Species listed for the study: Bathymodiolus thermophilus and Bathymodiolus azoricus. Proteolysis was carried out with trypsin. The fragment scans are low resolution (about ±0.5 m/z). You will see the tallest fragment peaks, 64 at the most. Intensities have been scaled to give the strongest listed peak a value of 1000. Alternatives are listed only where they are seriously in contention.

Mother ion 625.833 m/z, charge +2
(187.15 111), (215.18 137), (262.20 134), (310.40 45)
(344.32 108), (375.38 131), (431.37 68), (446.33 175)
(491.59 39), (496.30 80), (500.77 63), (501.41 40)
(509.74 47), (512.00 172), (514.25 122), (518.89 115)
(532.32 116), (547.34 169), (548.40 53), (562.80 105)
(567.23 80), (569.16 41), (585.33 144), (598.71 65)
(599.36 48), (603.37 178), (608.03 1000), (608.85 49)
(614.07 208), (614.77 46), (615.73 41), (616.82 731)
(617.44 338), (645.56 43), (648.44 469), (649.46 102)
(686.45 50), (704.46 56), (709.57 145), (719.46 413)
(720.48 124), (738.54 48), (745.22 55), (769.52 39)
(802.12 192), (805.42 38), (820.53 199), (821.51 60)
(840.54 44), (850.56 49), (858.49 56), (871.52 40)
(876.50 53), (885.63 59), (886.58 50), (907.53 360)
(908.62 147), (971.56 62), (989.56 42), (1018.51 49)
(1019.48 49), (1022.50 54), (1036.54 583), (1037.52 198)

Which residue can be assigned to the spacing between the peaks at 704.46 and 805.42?
The residue matching the gap of 100.96 is threonine (T), residue mass 101.05.

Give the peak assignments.
262.20: y2
375.38: y3
446.33: y4
547.34: y5
648.44: y6
719.46: y7
820.53: y8
907.53: y9
1036.54: y10
518.89: y10 2+
215.18: b2
344.32: b3
431.37: b4
532.32: b5
603.37: b6
704.46: b7
805.42: b8
876.50: b9
989.56: b10
1018.51: y10-H2O
1019.48: y10-NH3
514.25: b5-H2O
585.33: b6-H2O
686.45: b7-H2O
858.49: b9-H2O
971.56: b10-H2O
187.15: a2
616.82: p-H2O 2+
548.40: y5 iso1
649.46: y6 iso1
720.48: y7 iso1
821.51: y8 iso1
908.62: y9 iso1
1037.52: y10 iso1

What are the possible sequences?
TLESTATTALSR
Certainty: 0.99

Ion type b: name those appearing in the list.
b2, b3, b4, b5, b6, b7, b8, b9 and b10.

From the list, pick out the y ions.
y2, y3, y4, y5, y6, y7, y8, y9 and y10.

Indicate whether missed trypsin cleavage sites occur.
Count: 0.